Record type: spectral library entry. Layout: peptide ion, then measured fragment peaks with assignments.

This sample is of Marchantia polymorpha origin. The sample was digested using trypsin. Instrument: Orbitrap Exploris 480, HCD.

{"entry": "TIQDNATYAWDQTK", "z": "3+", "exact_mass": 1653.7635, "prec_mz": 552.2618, "ions": [[120.081, 0.07], [129.102, 0.10, "y1-H2O+"], [130.086, 0.08, "y1-NH3+"], [136.075, 1.00, "imm. Y"], [147.113, 0.10, "y1+"], [159.091, 0.25, "imm. W"], [170.060, 0.04], [173.128, 0.07], [175.119, 0.06], [187.144, 0.74, "a2+"], [207.113, 0.07], [215.139, 0.14, "b2+"], [227.066, 0.04], [230.129, 0.04, "internal AW-CO"], [237.123, 0.07, "y4-H2O++"], [244.093, 0.15, "internal QD"], [248.160, 0.11, "y2+"], [258.123, 0.07, "internal AW"], [330.652, 0.06, "y5-NH3++"], [341.108, 0.08], [358.135, 0.08, "internal QDN"], [358.208, 0.07, "y3-H2O+"], [359.191, 0.13, "y3-NH3+"], [376.219, 0.12, "y3+"], [384.150, 0.06], [429.173, 0.05, "internal QDNA"], [491.245, 0.28, "y4+"], [495.183, 0.07], [512.210, 0.09], [513.198, 0.04], [572.266, 0.06, "b5+"], [625.292, 0.06, "b6-H2O+"], [643.306, 0.09, "b6+"], [644.320, 0.05], [677.324, 0.49, "y5+"], [709.317, 0.06], [726.342, 0.06, "b7-H2O+"], [748.361, 0.46, "y6+"], [911.422, 0.25, "y7+"], [1012.474, 0.06, "y8+"]]}
Confidence in the match: high, 99%

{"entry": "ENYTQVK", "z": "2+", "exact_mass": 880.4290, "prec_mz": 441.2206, "ions": [[129.102, 0.39, "y1-H2O+"], [130.086, 0.41, "y1-NH3+"], [136.075, 1.00, "imm. Y"], [147.113, 0.64, "y1+"], [175.119, 0.09], [181.060, 0.22], [187.090, 0.12], [199.071, 0.16], [200.139, 0.08], [209.055, 0.16], [210.123, 0.05], [226.082, 0.30, "b2-H2O+"], [228.170, 0.06, "y2-H2O+"], [230.113, 0.30, "internal TQ"], [235.093, 0.11], [244.092, 0.14, "b2+"], [246.181, 0.43, "y2+"], [301.187, 0.11], [329.182, 0.07, "internal TQV"], [344.123, 0.39], [349.113, 0.08], [355.226, 0.08], [356.229, 0.20, "y3-H2O+"], [357.212, 0.39, "y3-NH3+"], [359.673, 0.06], [361.150, 0.10], [374.239, 0.20, "y3+"], [375.166, 0.10, "internal YTQ-H2O"], [375.198, 0.06], [393.176, 0.12, "internal YTQ"], [445.171, 0.18], [455.155, 0.15], [472.181, 0.09], [473.164, 0.15], [475.286, 0.60, "y4+"], [536.281, 0.06], [618.282, 0.18], [638.350, 0.35, "y5+"], [735.366, 0.05, "y6-NH3+"], [752.391, 0.08, "y6+"]]}
Confidence in the match: high, 99%

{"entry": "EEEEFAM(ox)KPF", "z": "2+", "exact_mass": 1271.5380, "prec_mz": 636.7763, "ions": [[120.081, 0.49, "imm. F"], [129.102, 0.59], [131.070, 0.12], [136.075, 0.22], [138.055, 0.11], [149.081, 0.10], [167.082, 0.10], [175.119, 0.10], [187.107, 0.12], [195.076, 0.27], [202.053, 0.10], [212.139, 0.22], [213.087, 0.38], [219.079, 0.43, "internal AM(ox)"], [231.097, 0.64, "a2+"], [241.082, 1.00, "b2-H2O+"], [259.092, 0.73, "b2+"], [262.151, 0.11], [263.139, 0.76, "y2+"], [276.137, 0.63, "internal M(ox)K"], [347.174, 0.20, "internal AM(ox)K"], [352.114, 0.14], [366.148, 0.15, "internal FAM(ox)"], [370.123, 0.32, "b3-H2O+"], [378.691, 0.09, "y6++"], [391.233, 0.40, "y3+"], [430.245, 0.09], [459.188, 0.09], [494.243, 0.10, "internal FAM(ox)K"], [499.165, 0.18, "b4-H2O+"], [538.268, 0.21, "y4+"], [576.274, 0.09], [609.305, 0.35, "y5+"], [633.294, 0.45], [674.368, 0.09], [692.376, 0.13, "y6-CH4SO+"], [732.361, 0.18], [756.374, 0.25, "y6+"], [803.398, 0.09], [890.429, 0.11]]}
Confidence in the match: high, 99%